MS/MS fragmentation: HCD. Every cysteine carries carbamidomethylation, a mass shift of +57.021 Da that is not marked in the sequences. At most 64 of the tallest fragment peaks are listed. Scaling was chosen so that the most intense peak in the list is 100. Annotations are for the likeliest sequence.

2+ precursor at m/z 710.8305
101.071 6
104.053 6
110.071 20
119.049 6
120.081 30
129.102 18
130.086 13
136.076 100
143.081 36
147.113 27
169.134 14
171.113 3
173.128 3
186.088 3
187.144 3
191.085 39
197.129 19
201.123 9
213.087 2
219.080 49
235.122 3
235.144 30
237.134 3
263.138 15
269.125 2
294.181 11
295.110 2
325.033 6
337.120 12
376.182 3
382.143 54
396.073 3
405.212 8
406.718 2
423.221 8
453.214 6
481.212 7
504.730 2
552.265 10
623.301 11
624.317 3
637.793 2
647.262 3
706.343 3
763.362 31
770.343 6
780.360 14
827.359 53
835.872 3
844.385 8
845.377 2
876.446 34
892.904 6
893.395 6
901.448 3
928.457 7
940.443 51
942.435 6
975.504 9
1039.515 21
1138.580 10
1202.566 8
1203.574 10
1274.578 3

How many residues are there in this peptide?
The peptide has 12 residues.

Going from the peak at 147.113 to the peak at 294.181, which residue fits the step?
Gap of 147.068 observed, consistent with residue mass 147.068 for phenylalanine (F).

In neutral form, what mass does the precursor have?
First m/z − 1.00728, then × 2: 1419.646 Da.

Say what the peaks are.
* 147.113 = y(1)
* 294.181 = y(2)
* 423.221 = y(3)
* 552.265 = y(4)
* 623.301 = y(5)
* 770.343 = y(6)
* 827.359 = y(7)
* 940.443 = y(8)
* 1039.515 = y(9)
* 1202.566 = y(10)
* 219.080 = b(2)
* 382.143 = b(3)
* 481.212 = b(4)
* 129.102 = y(1)-H2O
* 130.086 = y(1)-NH3
* 405.212 = y(3)-H2O
* 706.343 = y(6)-CH4SO
* 763.362 = y(7)-CH4SO
* 876.446 = y(8)-CH4SO
* 1138.580 = y(10)-CH4SO
* 191.085 = a(2)
* 453.214 = a(4)
* 171.113 = int(LG)
* 235.144 = int(YV-CO)
* 263.138 = int(YV)
* 295.110 = int(MY)
* 104.053 = immonium M
* 120.081 = immonium F
* 136.076 = immonium Y
* 1203.574 = y(10) M+1

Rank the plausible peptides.
SMYVLGM(+15.99)AEEFK (confidence 99%)

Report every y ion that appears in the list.
y1, y2, y3, y4, y5, y6, y7, y8, y9 and y10.

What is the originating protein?
Hydroxysteroid dehydrogenase-like protein 2 (HSDL2, Q6YN16), residues 176 to 187.